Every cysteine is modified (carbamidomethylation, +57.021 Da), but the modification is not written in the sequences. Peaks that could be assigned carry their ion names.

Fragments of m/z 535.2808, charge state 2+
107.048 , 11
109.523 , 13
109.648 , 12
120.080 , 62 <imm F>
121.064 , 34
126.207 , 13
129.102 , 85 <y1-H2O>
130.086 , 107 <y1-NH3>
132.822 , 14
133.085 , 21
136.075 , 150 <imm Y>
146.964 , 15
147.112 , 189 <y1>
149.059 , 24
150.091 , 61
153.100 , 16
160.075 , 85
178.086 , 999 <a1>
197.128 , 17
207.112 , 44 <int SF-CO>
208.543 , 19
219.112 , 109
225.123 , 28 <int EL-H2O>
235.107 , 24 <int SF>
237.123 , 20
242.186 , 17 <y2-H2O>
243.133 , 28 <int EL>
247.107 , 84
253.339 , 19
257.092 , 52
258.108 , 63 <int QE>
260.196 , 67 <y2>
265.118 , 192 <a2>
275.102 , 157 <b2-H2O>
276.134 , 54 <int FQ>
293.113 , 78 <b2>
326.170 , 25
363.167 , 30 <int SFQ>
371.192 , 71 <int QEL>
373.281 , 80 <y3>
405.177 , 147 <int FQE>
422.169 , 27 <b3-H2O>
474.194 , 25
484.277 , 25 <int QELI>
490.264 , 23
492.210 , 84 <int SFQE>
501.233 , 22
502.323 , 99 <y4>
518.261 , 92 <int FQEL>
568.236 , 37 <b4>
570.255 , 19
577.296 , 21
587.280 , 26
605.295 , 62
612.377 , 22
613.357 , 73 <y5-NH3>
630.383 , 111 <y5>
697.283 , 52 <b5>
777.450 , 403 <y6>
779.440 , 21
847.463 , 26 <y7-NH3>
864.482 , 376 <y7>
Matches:
- [+42.0106]-YSFQELIK, 0.85
Mods: acetylation on the N-terminus; Molecular formula: C51H76N10O15; Theoretical neutral mass: 1068.5492 Da; Mass error: -2.0 ppm; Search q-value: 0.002; Protein match: OmpA/MotB domain protein (Fjoh_0697, A5FM39); Location: 131-138; Precursor neutral mass: 1068.547 Da; Stretches of unproven order: none

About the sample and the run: The biological source of the sample is Flavobacterium johnsoniae UW101. Experimental condition: strain: UW101; extract: SDS-PAGE gel bands, trypsin digest. Digestion enzyme: trypsin. Instrument of acquisition: Orbitrap Fusion Lumos.